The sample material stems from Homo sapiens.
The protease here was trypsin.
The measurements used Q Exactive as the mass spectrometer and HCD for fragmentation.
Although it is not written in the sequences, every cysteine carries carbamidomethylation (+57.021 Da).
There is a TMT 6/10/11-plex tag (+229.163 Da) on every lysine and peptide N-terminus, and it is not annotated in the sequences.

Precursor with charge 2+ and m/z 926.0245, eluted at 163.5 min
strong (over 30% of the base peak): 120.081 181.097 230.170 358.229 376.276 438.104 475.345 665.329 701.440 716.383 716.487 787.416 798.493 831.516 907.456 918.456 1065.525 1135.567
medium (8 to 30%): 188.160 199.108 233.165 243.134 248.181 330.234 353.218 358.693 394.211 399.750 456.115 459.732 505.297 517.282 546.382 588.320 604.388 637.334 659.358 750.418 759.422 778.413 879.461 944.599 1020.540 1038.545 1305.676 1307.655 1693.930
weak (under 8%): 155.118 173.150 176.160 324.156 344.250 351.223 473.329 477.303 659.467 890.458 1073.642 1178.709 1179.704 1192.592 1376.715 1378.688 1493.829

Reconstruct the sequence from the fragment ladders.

Precursor record: m/z 926.0245 | charge 2+ | neutral mass 1850.034 Da.

y series | from C-terminus | start H2O + H+ (19.018):
y1 376.276: +357.258 = K(+229.16)
y2 475.345: +99.069 = V
y3 546.382: +71.037 = A
y4 659.467: +113.085 = L/I
y5 716.487: +57.020 = G
y6 831.516: +115.029 = tentatively D
y7 944.599: +113.083 = L/I
y8 1073.642: +129.043 = E
y ion 1493.829: +420.187 = residues not identified by this step
Subtracting the last y ion from MH+: 357.21 = Q with the terminal +229.16

Here is the b series, read from the N-terminus and starting from a proton (1.007):
b1 358.229: +357.222 = Q with the terminal +229.16
b2 505.297: +147.068 = F
b3 665.329: +160.032 = C(+57.02)
b4 778.413: +113.084 = L/I
b5 907.456: +129.043 = E
b6 1020.540: +113.084 = L/I
b7 1135.567: +115.027 = tentatively D
b8 1192.592: +57.025 = G
b9 1305.676: +113.084 = L/I
b10 1376.715: +71.039 = A
From the final b ion to the whole peptide (MH+ minus water): 456.32 = perhaps K(+229.16) + V (order unknown)

Together the steps give QFCLEL{115.027}GLAVK, with each open stretch written as its mass. L = Leu or Ile.

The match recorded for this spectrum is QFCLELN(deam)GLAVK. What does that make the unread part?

115.027 = N(deam) (calculated 115.027)
Calculated mass 1850.038 Da; observed 1850.034 Da.

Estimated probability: 99%
Assigned peaks:
y1	376.276
y2	475.345
y3	546.382
y4	659.467
y5	716.487
y6	831.516
y7	944.599
y8	1073.642
y11	1493.829
b1	358.229
b2	505.297
b3	665.329
b4	778.413
b5	907.456
b6	1020.540
b7	1135.567
b8	1192.592
b9	1305.676
b10	1376.715
a1	330.234
a2	477.303
a3	637.334
a4	750.418
a5	879.461
imm F	120.081
intact tag	230.170